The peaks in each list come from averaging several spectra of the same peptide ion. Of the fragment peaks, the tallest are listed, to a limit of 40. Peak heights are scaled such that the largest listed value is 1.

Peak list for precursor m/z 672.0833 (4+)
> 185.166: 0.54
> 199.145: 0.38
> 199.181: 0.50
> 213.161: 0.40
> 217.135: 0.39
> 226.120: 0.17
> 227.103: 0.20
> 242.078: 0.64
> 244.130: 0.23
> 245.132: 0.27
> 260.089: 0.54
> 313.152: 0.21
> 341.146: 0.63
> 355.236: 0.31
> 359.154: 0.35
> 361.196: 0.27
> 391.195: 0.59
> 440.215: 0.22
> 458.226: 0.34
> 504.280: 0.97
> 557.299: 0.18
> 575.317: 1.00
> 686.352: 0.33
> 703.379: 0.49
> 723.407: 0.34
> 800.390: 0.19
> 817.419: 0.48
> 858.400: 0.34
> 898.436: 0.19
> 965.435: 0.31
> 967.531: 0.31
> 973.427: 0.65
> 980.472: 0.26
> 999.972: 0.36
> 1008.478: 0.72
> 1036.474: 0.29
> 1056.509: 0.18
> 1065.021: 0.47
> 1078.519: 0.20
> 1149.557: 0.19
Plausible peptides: {"DGSVVVLGYTDRIGSDAYNQALSER": "99%"}
Mods: none
Calculated mass: 2684.3042 Da
Matched intensity: 67%
Bond coverage: 11 of 24
Order not shown by the fragments: D1-S3, G8-Y9, T10-Y18, S23-R25
Ion assignments:
185.166 internal VL-CO
199.145 internal VV
213.161 internal VL
242.078 b3-H2O
244.130 y4-NH3^2+
260.089 b3
341.146 b4-H2O
359.154 b4
391.195 y3
440.215 b5-H2O
458.226 b5
504.280 y4
557.299 b6
575.317 y5
686.352 y6-NH3
703.379 y6
800.390 y7-NH3
817.419 y7
898.436 y16^2+
999.972 y18-NH3^2+
1008.478 y18^2+
1056.509 y19-NH3^2+
1065.021 y19^2+

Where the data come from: Sample source (organism): Escherichia coli. Which fragmentation method? HCD.